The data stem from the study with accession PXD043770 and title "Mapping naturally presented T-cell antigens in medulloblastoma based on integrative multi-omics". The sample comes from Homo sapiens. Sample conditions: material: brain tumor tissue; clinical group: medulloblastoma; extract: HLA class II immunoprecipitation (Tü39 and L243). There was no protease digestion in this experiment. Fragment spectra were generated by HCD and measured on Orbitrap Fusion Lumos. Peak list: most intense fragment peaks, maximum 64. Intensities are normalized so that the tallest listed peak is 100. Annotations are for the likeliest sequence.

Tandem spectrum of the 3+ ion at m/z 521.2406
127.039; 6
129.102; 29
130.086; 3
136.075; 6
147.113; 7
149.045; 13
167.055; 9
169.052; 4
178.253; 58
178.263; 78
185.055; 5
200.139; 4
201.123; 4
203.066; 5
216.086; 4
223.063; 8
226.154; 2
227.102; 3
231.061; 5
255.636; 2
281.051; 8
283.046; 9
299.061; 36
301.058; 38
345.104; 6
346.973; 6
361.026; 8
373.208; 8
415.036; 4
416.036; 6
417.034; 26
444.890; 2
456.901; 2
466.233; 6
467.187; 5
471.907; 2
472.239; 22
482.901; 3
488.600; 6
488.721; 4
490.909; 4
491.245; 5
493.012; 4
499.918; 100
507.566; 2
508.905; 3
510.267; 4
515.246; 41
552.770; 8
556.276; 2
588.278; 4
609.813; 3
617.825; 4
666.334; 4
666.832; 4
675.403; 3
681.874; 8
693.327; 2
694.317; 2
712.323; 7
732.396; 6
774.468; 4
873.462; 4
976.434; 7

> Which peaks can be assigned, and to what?
147.11 = y1 +K | 373.21 = y3 +PE | 510.27 = y4 +H | 255.64 = y4^2+ | 712.32 = y6 +SD | 976.43 = y8 +TY | 488.72 = y8^2+ | 552.77 = y9^2+ +K | 666.33 = y11^2+ +NI | 482.90 = y12^3+ +D | 231.06 = b2 +DD | 345.10 = b3 +N | 129.10 = y1-18 | 130.09 = y1-17 | 694.32 = y6-18 | 203.07 = a2 | 136.08 = imm(Y) | 666.83 = y11^2+ iso1

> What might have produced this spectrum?
DDNIKTYSDHPEK [almost certain]